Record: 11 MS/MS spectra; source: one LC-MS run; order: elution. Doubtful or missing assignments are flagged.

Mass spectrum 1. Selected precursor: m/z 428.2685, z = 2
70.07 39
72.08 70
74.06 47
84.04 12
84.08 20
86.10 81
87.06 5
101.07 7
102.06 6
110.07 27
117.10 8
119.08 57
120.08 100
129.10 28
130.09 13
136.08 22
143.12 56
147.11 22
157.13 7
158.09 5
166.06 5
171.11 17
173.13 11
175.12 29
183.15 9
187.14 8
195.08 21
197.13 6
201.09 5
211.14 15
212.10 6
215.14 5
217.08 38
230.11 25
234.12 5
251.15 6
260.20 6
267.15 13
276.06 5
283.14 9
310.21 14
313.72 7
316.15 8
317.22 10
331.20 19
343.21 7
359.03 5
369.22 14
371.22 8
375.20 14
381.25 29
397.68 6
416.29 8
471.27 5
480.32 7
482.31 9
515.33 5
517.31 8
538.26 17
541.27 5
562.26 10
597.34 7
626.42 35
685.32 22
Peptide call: TQPLVAVK (prob. 35%)
Assigned peaks: 147.11 is y1 +K | 317.22 is y3 +AV | 416.29 is y4 +V | 626.42 is y6 +PL | 313.72 is y6++ | 230.11 is b2 +TQ | 129.10 is y1-H2O | 130.09 is y1-NH3 | 212.10 is b2-H2O | 74.06 is a1 | 310.21 is int PLV | 381.25 is int PLVA | 480.32 is int PLVAV | 70.07 is imm P | 72.08 is imm V | 84.04 is imm Q-NH3 | 84.08 is imm K-NH3 | 86.10 is imm L/I | 101.07 is imm Q

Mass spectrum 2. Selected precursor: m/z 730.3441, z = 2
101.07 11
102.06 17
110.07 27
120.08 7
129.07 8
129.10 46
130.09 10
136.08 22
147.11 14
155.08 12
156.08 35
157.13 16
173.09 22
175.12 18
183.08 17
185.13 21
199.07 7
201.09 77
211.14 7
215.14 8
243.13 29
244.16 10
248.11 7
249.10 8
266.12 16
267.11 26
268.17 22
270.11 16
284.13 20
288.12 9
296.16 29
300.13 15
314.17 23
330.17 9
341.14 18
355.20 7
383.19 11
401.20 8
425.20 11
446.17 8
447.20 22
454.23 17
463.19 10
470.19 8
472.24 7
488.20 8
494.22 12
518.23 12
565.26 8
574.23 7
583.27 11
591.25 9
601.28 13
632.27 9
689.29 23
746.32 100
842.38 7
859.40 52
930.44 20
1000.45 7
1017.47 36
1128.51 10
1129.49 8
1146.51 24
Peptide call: EAIESAIGGNAYQH (prob. 99%)
Precursor error: -0.2 ppm; Share of listed intensity explained: 71%; Cleavage: one end was not made by the enzyme
Assigned peaks: 156.08 is y1 +H | 284.13 is y2 +Q | 447.20 is y3 +Y | 518.23 is y4 +A | 632.27 is y5 +N | 689.29 is y6 +G | 746.32 is y7 +G | 859.40 is y8 +I | 930.44 is y9 +A | 1017.47 is y10 +S | 1146.51 is y11 +E | 201.09 is b2 +EA | 314.17 is b3 +I | 601.28 is b6 +ESA | 266.12 is y2-H2O | 267.11 is y2-NH3 | 842.38 is y8-NH3 | 1000.45 is y10-NH3 | 1128.51 is y11-H2O | 1129.49 is y11-NH3 | 183.08 is b2-H2O | 296.16 is b3-H2O | 425.20 is b4-H2O | 583.27 is b6-H2O | 102.06 is a1 | 173.09 is a2 | 157.13 is int AI-CO | 185.13 is int AI | 215.14 is int IE-CO | 243.13 is int IE | 300.13 is int GGNA | 330.17 is int IES | 401.20 is int AIES | 101.07 is imm Q | 110.07 is imm H | 136.08 is imm Y

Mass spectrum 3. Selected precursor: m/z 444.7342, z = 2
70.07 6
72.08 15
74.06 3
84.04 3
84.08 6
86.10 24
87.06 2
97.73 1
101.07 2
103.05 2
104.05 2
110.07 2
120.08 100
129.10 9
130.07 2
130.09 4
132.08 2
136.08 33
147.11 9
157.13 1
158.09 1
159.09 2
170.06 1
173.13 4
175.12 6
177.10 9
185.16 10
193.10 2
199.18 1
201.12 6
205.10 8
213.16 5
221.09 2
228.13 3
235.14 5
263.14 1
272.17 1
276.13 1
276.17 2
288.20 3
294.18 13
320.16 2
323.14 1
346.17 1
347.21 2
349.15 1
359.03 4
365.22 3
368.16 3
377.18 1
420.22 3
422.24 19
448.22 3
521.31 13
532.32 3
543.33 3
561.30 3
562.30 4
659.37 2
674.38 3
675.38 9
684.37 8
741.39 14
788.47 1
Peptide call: FGYVGAFK (prob. 99%)
Precursor error: -0.3 ppm; Share of listed intensity explained: 68%; Cleavage: one end was not made by the enzyme
Assigned peaks: 147.11 is y1 +K | 294.18 is y2 +F | 365.22 is y3 +A | 422.24 is y4 +G | 521.31 is y5 +V | 684.37 is y6 +Y | 741.39 is y7 +G | 205.10 is b2 +FG | 368.16 is b3 +Y | 129.10 is y1-H2O | 130.09 is y1-NH3 | 276.17 is y2-H2O | 347.21 is y3-H2O | 177.10 is a2 | 193.10 is int GY-CO | 221.09 is int GY | 228.13 is int VGA | 235.14 is int YV-CO | 263.14 is int YV | 276.13 is int GAF | 320.16 is int GYV | 377.18 is int GYVG | 72.08 is imm V | 84.08 is imm K-NH3 | 120.08 is imm F | 136.08 is imm Y

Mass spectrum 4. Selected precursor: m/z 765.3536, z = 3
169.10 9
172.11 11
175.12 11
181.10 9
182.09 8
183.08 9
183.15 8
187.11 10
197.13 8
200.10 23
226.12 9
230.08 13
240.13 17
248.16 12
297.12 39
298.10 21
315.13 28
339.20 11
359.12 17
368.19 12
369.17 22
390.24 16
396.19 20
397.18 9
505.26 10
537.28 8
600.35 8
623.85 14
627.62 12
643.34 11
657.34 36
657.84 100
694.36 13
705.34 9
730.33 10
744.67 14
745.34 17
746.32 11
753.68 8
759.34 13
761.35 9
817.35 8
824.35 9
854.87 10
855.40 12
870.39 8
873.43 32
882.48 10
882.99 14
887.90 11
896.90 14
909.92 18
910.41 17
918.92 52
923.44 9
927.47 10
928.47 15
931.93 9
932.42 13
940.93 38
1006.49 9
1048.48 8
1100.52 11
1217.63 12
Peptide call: QADVPAAVTDAAATTPAAEDAATK with a calcium ion in place of two protons (+37.947 Da); the site is not settled (prob. 40%)
Assigned peaks: 248.16 is y2 +TK | 390.24 is y4 +AA | 505.26 is y5 +D | 705.34 is y7 +AE | 873.43 is y9 +PA | 940.93 is y20++ | 200.10 is b2 +QA | 315.13 is b3 +D | 187.11 is y4-NH3++ | 931.93 is y20-H2O++ | 932.42 is y20-NH3++ | 182.09 is b2-H2O | 183.08 is b2-NH3 | 297.12 is b3-H2O | 298.10 is b3-NH3 | 396.19 is b4-H2O | 397.18 is b4-NH3 | 172.11 is a2 | 759.34 is precursor-H2O+++ | 240.13 is int PAA | 339.20 is int VPAA | 369.17 is int PAAE

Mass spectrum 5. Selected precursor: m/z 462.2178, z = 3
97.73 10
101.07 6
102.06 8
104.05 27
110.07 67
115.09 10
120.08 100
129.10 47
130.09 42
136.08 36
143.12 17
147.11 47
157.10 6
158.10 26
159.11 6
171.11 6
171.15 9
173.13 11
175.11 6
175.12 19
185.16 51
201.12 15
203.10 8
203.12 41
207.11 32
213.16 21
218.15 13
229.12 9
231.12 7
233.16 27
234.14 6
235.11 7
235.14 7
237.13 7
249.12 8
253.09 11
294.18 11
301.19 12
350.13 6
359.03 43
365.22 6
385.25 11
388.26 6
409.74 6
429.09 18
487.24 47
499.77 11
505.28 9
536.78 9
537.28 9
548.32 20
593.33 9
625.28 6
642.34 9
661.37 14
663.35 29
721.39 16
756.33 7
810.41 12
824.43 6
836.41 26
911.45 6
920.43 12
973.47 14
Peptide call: MVSFDYHQMVK (prob. 80%)
Assigned peaks: 147.11 is y1 +K | 505.28 is y4 +QMV | 642.34 is y5 +H | 920.43 is y7 +DY | 231.12 is b2 +MV | 129.10 is y1-H2O | 130.09 is y1-NH3 | 203.12 is a2 | 350.13 is int SFD | 101.07 is imm Q | 104.05 is imm M | 110.07 is imm H | 120.08 is imm F | 136.08 is imm Y

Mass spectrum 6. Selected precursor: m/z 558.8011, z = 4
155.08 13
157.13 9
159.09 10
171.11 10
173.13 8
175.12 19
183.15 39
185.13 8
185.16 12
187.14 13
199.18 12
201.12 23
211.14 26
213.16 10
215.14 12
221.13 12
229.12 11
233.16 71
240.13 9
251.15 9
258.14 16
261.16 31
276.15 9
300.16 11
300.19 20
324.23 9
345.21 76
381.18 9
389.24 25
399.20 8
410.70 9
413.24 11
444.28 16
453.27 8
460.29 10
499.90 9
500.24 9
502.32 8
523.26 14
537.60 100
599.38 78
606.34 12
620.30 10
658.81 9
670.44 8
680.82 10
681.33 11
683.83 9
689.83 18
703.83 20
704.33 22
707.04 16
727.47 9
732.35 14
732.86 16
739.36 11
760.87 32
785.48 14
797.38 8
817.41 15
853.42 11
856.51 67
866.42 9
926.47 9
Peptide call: IGPILDNSTLQSEVKPILEK, carrying a calcium ion in place of two protons (+37.947 Da) at an undetermined site (prob. 40%)
Assigned peaks: 276.15 is y2 +EK | 389.24 is y3 +L | 502.32 is y4 +I | 599.38 is y5 +P | 300.19 is y5++ | 727.47 is y6 +K | 926.47 is y16++ | 707.04 is y19+++ +GPI | 171.11 is b2 +IG | 817.41 is b15++ | 258.14 is y2-H2O

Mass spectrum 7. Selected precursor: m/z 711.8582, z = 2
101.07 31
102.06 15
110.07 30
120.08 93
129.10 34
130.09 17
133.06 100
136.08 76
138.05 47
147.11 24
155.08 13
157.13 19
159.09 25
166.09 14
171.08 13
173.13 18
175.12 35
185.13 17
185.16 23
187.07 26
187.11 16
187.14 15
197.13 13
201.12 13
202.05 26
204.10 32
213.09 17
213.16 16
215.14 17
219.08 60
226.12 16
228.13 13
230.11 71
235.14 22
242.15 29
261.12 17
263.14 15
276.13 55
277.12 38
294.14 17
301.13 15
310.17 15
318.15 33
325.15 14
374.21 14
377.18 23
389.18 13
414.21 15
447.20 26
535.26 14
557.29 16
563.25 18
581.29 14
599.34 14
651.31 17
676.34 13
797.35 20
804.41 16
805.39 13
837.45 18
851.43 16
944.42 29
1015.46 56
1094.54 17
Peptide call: AM[Oxidation]VALIDVFHQY (prob. 45%)
Assigned peaks: 447.20 is y3 +HQY | 676.34 is y11++ | 219.08 is b2 +AM[Oxidation] | 318.15 is b3 +V | 389.18 is b4 +A | 557.29 is b10++ | 155.08 is b2-CH4SO | 101.07 is imm Q | 110.07 is imm H | 120.08 is imm F | 136.08 is imm Y

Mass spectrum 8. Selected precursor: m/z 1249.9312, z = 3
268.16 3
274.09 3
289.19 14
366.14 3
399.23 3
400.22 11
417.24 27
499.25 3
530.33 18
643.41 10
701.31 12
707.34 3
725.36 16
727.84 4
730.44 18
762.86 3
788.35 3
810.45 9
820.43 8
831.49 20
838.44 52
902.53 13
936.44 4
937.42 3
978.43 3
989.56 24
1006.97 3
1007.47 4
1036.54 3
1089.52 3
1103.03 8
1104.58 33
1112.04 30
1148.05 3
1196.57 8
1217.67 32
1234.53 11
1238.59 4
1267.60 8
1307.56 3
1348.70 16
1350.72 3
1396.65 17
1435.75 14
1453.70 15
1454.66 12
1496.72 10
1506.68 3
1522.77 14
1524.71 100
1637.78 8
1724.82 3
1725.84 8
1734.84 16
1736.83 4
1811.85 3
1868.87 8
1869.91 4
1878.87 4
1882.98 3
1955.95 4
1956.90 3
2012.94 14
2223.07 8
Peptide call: ASQLSTHLPTC[Carbamidomethyl]AEGAPIGSGSSDSSMLDSATSLIQAAK with an M+1 precursor (prob. 99%)
Share of listed intensity explained: 85%
Assigned peaks: 289.19 is y3 +AAK | 417.24 is y4 +Q | 530.33 is y5 +I | 643.41 is y6 +L | 730.44 is y7 +S | 831.49 is y8 +T | 902.53 is y9 +A | 989.56 is y10 +S | 1104.58 is y11 +D | 1217.67 is y12 +L | 1348.70 is y13 +M | 1435.75 is y14 +S | 1522.77 is y15 +S | 1637.78 is y16 +D | 1724.82 is y17 +S | 1811.85 is y18 +S | 1868.87 is y19 +G | 2012.94 is y21 +GS | 1006.97 is y21++ | 2223.07 is y23 +PI | 1112.04 is y23++ | 400.22 is b4 | 725.36 is b7 +STH | 838.44 is b8 +L | 1036.54 is b10 +PT | 1196.57 is b11 +C[Carbamidomethyl] | 1267.60 is b12 +A | 1396.65 is b13 +E | 1524.71 is b15 +GA | 762.86 is b15++ | 1734.84 is b17 +PI | 399.23 is y4-H2O | 1103.03 is y23-H2O++ | 707.34 is b7-H2O | 820.43 is b8-H2O | 1506.68 is b15-H2O | 810.45 is a8 | 1496.72 is a15 | 268.16 is int PIG | 1007.47 is y21++ M+1 | 1725.84 is y17 M+1

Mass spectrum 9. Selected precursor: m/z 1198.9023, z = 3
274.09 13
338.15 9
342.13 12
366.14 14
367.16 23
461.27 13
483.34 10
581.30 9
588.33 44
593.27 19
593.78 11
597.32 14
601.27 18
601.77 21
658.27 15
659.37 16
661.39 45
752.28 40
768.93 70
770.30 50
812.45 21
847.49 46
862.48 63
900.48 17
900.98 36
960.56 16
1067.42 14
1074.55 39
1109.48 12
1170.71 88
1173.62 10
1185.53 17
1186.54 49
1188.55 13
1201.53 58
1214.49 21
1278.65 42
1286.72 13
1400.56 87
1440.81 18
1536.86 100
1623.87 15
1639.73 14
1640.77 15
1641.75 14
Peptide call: EAHESSEPEAFGEPASEGESPGPDPLLSVSLGGLSK with an M+1 precursor (prob. 90%)
Share of listed intensity explained: 51%
Assigned peaks: 461.27 is y5 | 661.39 is y7 +SL | 847.49 is y9 +SV | 960.56 is y10 +L | 1170.71 is y12 +PL | 1536.86 is y16 | 768.93 is y16++ | 1623.87 is y17 +S | 812.45 is y17++ | 338.15 is b3 +EAH | 770.30 is b7 | 1067.42 is b10 +PEA | 1214.49 is b11 +F | 1400.56 is b13 +GE | 752.28 is b7-H2O | 367.16 is int PGPD

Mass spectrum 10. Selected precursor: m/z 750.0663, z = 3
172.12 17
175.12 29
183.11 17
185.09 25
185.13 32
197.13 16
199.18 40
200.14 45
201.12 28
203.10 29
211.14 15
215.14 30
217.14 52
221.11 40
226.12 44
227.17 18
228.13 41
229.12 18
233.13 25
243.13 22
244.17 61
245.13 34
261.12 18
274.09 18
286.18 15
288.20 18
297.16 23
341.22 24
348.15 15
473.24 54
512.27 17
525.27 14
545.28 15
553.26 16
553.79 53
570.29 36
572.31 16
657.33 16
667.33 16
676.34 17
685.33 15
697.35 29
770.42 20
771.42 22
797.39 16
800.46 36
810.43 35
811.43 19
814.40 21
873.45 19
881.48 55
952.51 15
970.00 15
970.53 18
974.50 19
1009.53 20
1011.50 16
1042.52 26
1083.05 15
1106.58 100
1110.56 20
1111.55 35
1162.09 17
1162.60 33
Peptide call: ILDGGNPFLDVPQALNATTYK with an M+1 precursor (prob. 90%)
Share of listed intensity explained: 35%
Assigned peaks: 512.27 is y4 | 697.35 is y6 +NA | 810.43 is y7 +L | 881.48 is y8 +A | 1009.53 is y9 +Q | 1106.58 is y10 +P | 553.79 is y10++ | 227.17 is b2 +IL | 570.29 is b6 | 667.33 is b7 +P | 814.40 is b8 +F | 1042.52 is b10 +LD | 545.28 is y10-NH3++ | 553.26 is b6-NH3 | 797.39 is b8-NH3 | 199.18 is a2 | 297.16 is int PQA | 473.24 is int PFLD | 572.31 is int PFLDV

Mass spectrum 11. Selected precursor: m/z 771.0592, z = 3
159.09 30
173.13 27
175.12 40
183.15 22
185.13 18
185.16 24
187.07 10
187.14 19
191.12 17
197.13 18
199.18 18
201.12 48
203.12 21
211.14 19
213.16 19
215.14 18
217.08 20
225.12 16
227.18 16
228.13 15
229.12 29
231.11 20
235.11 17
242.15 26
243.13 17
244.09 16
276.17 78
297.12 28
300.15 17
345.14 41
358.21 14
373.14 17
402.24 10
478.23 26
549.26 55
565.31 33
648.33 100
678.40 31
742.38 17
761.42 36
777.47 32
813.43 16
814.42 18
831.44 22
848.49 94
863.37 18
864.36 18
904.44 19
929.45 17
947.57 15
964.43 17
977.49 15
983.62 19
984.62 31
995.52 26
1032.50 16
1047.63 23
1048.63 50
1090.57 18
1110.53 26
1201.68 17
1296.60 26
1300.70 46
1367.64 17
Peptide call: AFNGGTVLAIAGEDFSIVASDTR (prob. 99%)
Precursor error: +2.8 ppm; Share of listed intensity explained: 33%; Cleavage: one end was not made by the enzyme
Assigned peaks: 175.12 is y1 +R | 276.17 is y2 +T | 478.23 is y4 +SD | 549.26 is y5 +A | 648.33 is y6 +V | 761.42 is y7 +I | 995.52 is y9 +FS | 1110.53 is y10 +D | 1296.60 is y12 +GE | 1367.64 is y13 +A | 831.44 is b9 | 742.38 is b8-H2O | 813.43 is b9-H2O | 814.42 is b9-NH3 | 191.12 is a2 | 242.15 is int IAG

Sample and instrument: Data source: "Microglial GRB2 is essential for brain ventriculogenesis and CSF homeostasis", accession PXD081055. This one is from Mus musculus. The study asks how loss of the adaptor protein GRB2 in microglia affects brain development and cerebrospinal fluid homeostasis. Whole brains from control (Grb2 fl/fl) mice and hydrocephalic mice with microglia-specific Grb2 deletion (Cx3cr1-Cre Grb2 fl/fl) were compared by label-free proteomics. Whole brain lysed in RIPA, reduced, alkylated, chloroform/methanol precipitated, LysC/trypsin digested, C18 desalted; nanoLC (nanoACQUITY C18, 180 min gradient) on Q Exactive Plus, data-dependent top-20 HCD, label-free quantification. Sample details: material: whole brain; genotype: wild type (Grb2 fl/fl control). Protein cleavage by trypsin. Instrument and fragmentation method: Q Exactive Plus, HCD.